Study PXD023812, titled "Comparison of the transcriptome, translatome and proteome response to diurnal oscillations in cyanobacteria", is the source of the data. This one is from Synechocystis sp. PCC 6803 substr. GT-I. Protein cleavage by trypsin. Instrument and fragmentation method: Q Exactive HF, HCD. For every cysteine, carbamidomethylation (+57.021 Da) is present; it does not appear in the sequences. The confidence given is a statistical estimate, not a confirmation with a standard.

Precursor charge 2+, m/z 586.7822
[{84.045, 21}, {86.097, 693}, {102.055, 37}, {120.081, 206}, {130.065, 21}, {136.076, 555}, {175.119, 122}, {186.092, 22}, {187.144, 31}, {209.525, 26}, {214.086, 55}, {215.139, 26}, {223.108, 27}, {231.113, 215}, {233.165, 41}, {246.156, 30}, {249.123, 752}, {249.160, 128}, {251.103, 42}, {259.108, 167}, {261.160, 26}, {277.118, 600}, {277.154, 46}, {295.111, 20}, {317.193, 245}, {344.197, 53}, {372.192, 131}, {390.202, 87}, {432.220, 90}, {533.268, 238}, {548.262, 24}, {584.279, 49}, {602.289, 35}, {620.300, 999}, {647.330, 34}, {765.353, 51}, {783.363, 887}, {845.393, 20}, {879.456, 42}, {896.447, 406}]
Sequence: EFLYSTDAAR
Match confidence: confident
Other candidates: none close
Modified residues: none
Chemical formula: C52H77N13O18
Calculated monoisotopic mass: 1171.5510 Da
Share of listed intensity explained: 91%
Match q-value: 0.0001
Organism: Synechocystis sp.
Neutral mass: 1171.550 Da
Order not fixed by the main ion series: E1-F2
Peak identities:
[{84.045, 21} imm E-H2O, {86.097, 693} imm L/I, {102.055, 37} a_1, {120.081, 206} imm F, {130.065, 21} ?, {136.076, 555} imm Y, {175.119, 122} y_1, {186.092, 22} ?, {187.144, 31} ?, {209.525, 26} ?, {214.086, 55} ?, {215.139, 26} ?, {223.108, 27} internal YS-CO, {231.113, 215} ?, {233.165, 41} internal FL-CO, {246.156, 30} y_2, {249.123, 752} a_2, {249.160, 128} internal LY-CO, {251.103, 42} internal YS, {259.108, 167} b_2-H2O, {261.160, 26} internal FL, {277.118, 600} b_2, {277.154, 46} internal LY, {295.111, 20} ?, {317.193, 245} y_3, {344.197, 53} ?, {372.192, 131} b_3-H2O, {390.202, 87} b_3, {432.220, 90} y_4, {533.268, 238} y_5, {548.262, 24} ?, {584.279, 49} ?, {602.289, 35} y_6-H2O, {620.300, 999} y_6, {647.330, 34} ?, {765.353, 51} y_7-H2O, {783.363, 887} y_7, {845.393, 20} ?, {879.456, 42} ?, {896.447, 406} y_8]